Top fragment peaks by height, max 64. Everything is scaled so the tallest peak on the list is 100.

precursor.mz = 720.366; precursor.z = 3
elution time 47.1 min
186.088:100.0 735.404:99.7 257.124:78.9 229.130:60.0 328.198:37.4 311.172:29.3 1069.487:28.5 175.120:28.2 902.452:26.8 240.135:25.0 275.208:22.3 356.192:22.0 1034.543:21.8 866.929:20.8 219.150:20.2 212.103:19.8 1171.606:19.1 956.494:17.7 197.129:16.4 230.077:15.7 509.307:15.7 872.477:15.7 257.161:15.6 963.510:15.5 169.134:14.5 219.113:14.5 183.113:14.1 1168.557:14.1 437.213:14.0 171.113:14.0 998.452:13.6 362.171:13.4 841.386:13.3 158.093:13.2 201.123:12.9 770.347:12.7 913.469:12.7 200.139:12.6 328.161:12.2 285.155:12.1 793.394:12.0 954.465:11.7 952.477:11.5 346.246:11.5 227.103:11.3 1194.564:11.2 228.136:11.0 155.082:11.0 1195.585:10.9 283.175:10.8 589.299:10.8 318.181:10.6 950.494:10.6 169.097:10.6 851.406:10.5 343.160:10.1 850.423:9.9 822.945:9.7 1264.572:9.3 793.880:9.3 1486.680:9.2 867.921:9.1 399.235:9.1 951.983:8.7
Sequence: AGGAVAFVDAEHALDPEYAKK
Posterior probability: 0.99
Elemental formula: C97H147N25O31; Theoretical neutral mass: 2158.0695 Da; Cleavages seen: 13 of 20; Organism: Streptomyces peucetius; Precursor neutral mass: 2158.076 Da; Order not shown by the fragments: A1-G3, V8-E11, P16-E17
What each peak is:
186.09 → b3
735.40 → y6
257.12 → b4
229.13 → a4
328.20 → a5
902.45 → y16++
275.21 → y2
356.19 → b5
1034.54 → y9
866.93 → y15++
1171.61 → y10
509.31 → y4
963.51 → y8
219.11 → internal AF
437.21 → internal HALD
171.11 → internal AV
362.17 → internal FVD
158.09 → a3
200.14 → internal AK
285.16 → internal GGAV
793.39 → y14++
952.48 → y17++ iso1
346.25 → y3
227.10 → internal PE
228.14 → internal GAV
589.30 → internal PEYAK
318.18 → internal VAF
850.42 → y7
951.98 → y17++

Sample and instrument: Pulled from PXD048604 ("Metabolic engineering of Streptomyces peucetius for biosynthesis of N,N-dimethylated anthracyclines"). The sample was obtained from Streptomyces peucetius subsp. caesius. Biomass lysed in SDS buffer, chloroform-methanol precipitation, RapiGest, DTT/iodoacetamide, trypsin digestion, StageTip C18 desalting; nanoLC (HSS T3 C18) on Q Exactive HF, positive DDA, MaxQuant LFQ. Enzyme: trypsin. Fragmentation: HCD; instrument: Q Exactive HF.